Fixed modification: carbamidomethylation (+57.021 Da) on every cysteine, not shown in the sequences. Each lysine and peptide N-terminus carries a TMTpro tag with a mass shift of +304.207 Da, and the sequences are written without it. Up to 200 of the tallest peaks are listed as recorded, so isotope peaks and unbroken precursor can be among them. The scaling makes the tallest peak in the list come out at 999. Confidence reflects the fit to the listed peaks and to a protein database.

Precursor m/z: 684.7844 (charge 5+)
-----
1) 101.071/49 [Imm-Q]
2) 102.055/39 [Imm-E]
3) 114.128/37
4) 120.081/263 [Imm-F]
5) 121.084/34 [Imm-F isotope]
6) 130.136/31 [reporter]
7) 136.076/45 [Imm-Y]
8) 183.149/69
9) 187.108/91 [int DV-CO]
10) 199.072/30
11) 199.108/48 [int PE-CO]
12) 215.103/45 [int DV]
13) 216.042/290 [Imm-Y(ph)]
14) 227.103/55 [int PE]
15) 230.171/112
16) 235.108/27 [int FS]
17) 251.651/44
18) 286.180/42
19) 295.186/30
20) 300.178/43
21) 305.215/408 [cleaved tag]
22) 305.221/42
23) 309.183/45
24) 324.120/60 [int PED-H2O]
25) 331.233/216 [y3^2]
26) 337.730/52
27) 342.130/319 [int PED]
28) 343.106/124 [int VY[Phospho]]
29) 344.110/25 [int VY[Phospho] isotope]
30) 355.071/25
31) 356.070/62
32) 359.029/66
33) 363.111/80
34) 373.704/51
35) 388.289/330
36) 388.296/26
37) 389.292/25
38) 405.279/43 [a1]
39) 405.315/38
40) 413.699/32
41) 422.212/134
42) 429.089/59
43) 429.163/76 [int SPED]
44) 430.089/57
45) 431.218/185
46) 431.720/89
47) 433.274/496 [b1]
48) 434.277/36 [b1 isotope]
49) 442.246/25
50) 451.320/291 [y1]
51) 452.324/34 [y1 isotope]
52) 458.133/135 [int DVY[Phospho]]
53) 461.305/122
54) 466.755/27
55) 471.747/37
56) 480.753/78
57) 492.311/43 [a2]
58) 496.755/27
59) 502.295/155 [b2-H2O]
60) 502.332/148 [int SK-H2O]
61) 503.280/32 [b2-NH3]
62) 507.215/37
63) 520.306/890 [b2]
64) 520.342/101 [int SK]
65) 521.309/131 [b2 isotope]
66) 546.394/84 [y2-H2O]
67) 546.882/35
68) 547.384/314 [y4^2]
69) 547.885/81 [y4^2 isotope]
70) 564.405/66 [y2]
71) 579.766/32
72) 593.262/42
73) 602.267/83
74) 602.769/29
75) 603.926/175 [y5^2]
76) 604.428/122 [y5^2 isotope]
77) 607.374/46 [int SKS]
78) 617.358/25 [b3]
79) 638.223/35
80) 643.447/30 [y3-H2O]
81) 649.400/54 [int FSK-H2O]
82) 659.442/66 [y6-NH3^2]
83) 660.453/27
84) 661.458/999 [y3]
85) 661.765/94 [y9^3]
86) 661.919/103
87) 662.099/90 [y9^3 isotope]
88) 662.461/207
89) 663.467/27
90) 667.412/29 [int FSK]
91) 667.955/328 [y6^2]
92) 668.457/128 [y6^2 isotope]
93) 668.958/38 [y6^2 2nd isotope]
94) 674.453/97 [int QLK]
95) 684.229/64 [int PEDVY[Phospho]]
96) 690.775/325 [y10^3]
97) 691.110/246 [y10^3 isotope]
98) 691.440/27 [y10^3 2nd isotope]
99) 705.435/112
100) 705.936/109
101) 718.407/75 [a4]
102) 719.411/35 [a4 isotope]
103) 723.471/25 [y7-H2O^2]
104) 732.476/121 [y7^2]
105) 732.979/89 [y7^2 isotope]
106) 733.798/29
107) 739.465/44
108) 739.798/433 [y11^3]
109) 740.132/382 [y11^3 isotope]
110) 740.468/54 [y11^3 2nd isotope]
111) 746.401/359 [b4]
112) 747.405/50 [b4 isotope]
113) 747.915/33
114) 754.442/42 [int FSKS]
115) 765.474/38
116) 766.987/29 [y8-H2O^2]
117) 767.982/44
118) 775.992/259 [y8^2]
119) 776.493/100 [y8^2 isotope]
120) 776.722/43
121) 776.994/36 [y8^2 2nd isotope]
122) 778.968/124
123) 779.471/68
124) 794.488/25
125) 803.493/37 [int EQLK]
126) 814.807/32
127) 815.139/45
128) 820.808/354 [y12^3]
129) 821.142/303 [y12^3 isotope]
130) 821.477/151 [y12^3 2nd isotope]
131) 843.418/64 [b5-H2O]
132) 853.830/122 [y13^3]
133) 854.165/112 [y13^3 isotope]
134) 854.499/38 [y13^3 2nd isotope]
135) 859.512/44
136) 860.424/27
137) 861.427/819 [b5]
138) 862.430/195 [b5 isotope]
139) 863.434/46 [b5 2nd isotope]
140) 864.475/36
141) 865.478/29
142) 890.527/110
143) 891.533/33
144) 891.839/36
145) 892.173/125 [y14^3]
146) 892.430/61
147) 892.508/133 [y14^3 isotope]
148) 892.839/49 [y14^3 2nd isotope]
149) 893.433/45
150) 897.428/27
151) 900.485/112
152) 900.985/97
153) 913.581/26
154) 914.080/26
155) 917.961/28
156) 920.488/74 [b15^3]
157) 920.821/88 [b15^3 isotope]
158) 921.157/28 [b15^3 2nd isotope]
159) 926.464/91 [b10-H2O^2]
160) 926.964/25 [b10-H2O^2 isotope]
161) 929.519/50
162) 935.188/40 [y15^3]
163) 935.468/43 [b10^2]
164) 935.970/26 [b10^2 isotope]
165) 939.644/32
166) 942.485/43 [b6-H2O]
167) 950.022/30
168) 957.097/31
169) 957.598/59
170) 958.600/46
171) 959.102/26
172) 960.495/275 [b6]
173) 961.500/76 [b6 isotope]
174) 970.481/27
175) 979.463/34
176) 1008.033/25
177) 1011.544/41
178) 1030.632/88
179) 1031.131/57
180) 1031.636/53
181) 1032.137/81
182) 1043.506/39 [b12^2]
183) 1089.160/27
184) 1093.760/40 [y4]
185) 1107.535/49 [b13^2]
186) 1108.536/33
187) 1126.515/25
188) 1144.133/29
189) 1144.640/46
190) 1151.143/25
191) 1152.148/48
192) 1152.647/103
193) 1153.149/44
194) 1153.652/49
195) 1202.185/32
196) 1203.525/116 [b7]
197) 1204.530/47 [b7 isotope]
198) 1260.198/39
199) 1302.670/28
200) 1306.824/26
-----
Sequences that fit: {"QSPEDVY[Phospho]FSKSEQLKPLK": "99%"}
Modified residues: phosphorylation on Y7
Elemental formula: C128[13C]28H252N27[15N]8O46P
Calculated mass: 3418.8896 Da
Intensity explained: 72%
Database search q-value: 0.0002
From protein: Ephrin type-A receptor 2 (EPHA2, P29317)
Protein positions: 569-586
Protein's organism: Homo sapiens
Observed mass: 3418.886 Da
Stretches of unproven order: none

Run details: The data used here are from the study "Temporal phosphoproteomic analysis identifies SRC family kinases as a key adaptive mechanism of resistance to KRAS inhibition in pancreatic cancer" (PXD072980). In terms of species, the sample is from Homo sapiens. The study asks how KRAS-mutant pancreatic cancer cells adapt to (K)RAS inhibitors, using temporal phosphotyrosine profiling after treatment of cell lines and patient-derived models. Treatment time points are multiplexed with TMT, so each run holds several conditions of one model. Recorded for this sample: material: pancreatic cancer cells. Digested with trypsin. The measurements used Orbitrap Exploris 480 as the mass spectrometer and HCD for fragmentation.